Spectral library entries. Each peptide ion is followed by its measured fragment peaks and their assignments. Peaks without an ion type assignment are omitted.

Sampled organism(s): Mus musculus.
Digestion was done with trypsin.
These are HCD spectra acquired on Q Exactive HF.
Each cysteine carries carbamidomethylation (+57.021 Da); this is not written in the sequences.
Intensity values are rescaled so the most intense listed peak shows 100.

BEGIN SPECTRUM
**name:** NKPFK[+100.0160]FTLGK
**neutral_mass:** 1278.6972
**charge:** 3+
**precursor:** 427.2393
{120.081, 100}(immonium F)  {129.102, 73}(y1-H2O)  {130.086, 18}(y1-NH3)  {147.112, 27}(y1)  {186.124, 21}(y2-H2O)  {187.107, 5}(y2-NH3)  {201.122, 5}(y4-NH3++)  {204.134, 85}(y2)  {226.118, 17}(b2-NH3)  {243.144, 11}(b2)
{317.218, 38}(y3)  {373.224, 3}(internal KPF)  {418.265, 33}(y4)  {470.239, 8}(b4-NH3)  {473.239, 17}(b7-H2O++)  {477.230, 3}(internal K[+100.0160]FT)  {487.264, 6}(b4)  {519.286, 4}(y8++)  {547.319, 8}(y5-H2O)  {565.333, 27}(y5)
{793.440, 4}(y6)
END SPECTRUM
Reliability: 99%